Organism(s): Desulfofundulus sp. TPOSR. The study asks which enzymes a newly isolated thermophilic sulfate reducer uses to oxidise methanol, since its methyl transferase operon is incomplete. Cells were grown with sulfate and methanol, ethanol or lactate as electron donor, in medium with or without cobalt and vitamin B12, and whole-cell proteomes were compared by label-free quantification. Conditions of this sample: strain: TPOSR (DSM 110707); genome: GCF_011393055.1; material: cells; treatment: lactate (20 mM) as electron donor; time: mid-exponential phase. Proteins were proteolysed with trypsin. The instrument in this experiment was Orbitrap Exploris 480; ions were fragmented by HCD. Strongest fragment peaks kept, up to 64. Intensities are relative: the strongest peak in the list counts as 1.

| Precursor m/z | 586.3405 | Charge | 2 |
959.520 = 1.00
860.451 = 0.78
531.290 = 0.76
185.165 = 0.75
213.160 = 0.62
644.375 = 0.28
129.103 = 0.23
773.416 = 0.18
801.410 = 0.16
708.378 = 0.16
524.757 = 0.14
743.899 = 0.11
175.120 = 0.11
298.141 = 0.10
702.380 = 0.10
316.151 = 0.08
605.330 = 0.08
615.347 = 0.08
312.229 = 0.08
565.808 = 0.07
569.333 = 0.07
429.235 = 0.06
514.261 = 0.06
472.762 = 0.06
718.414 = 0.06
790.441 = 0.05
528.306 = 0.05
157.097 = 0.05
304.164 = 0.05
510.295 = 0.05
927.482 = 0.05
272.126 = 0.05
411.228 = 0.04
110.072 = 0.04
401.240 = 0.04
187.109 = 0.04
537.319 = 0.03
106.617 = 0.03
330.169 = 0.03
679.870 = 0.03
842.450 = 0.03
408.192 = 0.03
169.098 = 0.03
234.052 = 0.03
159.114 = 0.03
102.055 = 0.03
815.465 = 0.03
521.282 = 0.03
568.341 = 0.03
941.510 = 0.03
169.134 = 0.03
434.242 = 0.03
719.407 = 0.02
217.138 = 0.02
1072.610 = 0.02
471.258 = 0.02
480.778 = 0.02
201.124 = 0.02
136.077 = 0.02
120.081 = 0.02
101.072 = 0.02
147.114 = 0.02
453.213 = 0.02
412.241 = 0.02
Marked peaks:
175.120 → y1+
434.242 → y4+
531.290 → y5+
644.375 → y6+
773.416 → y7+
860.451 → y8+
959.520 → y9+
1072.610 → y10+
213.160 → b2+
312.229 → b3+
528.306 → b5+
514.261 → y5-NH3+
941.510 → y9-H2O+
471.258 → y9-H2O++
510.295 → b5-H2O+
185.165 → a2+
159.114 → internal VS-CO
169.098 → internal VS-H2O
187.109 → internal VS
298.141 → internal VSE-H2O
316.151 → internal VSE
330.169 → internal SEI
429.235 → internal IVSE
102.055 → imm. E
Peptide: VIVSEIPGTTR, probability 99%
Modified residues: none | Elemental formula: C51H90N14O17 | Matched intensity: 71% | Cleavages seen: 8 of 10 | Order not fixed by the main ion series: G8-T10